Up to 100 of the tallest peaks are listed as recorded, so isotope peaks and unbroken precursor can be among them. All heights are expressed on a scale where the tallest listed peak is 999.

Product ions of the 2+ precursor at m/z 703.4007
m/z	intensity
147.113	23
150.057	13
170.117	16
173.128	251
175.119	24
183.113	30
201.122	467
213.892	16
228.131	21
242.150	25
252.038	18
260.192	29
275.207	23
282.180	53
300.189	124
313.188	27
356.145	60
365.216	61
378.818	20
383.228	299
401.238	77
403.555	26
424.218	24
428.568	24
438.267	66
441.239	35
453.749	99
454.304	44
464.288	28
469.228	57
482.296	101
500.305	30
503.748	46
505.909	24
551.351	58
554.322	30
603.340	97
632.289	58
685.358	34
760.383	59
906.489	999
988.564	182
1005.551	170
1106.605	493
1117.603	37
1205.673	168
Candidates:
1. SLVTVPEEIYKK, probability 0.99
Mods: none
Elemental formula: C65H108N14O20
Precursor error: +0.3 ppm
Share of listed intensity explained: 83%
Backbone bonds with an ion: 8 of 11
Precursor neutral mass: 1404.787 Da
Labelled peaks: 906.49 [y7] | 1106.61 [y9] | 201.12 [b2] | 383.23 [b4-H2O] | 173.13 [a2] | 1005.55 [y8] | 1205.67 [y10] | 300.19 [b3] | 482.30 [b5-H2O] | 453.75 [y7++] | 603.34 [y10++] | 401.24 [b4] | 438.27 [y3] | 356.15 [internal-PEE] | 760.38 [internal-PEEIYK] | 551.35 [y4] | 632.29 [internal-PEEIY] | 469.23 [internal-PEEI] | 282.18 [b3-H2O] | 183.11 [b2-H2O] | 500.31 [b5] | 147.11 [y1] | 275.21 [y2]

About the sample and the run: The sample was taken from Arabidopsis thaliana. Sample conditions: strain: PSB-D cell culture; material: cell suspension culture cells. Digestion protease: trypsin. Measurements were performed with Q Exactive as the instrument.